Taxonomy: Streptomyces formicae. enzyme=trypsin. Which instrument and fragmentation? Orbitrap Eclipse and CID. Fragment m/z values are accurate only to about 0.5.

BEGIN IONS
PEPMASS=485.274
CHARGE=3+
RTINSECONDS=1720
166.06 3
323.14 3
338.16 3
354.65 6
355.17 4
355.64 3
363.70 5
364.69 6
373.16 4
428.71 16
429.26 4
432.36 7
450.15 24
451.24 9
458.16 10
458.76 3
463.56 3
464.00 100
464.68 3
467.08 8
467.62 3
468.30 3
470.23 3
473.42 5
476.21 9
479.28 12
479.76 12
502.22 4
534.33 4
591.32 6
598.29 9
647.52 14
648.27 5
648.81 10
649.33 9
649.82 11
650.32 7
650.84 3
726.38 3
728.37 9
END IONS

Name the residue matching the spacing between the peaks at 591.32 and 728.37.
For a gap of 137.05, the match is histidine (H), with residue mass 137.06.

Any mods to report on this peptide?
Reportable modification: yes; a TMTpro tag on the N-terminus, oxidation on M6 and a TMTpro tag on K7.

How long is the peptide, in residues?
7 residues long.

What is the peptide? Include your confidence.
- [TMTpro]-NATHQM[Oxidation]K[TMTpro] - 99%

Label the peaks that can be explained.
364.69 -> b4^2+; 428.71 -> b5^2+; 432.36 -> y4^2+; 479.28 -> parent-H2O^3+; 502.22 -> b6^2+; 591.32 -> b3; 598.29 -> y2; 726.38 -> y3; 728.37 -> b4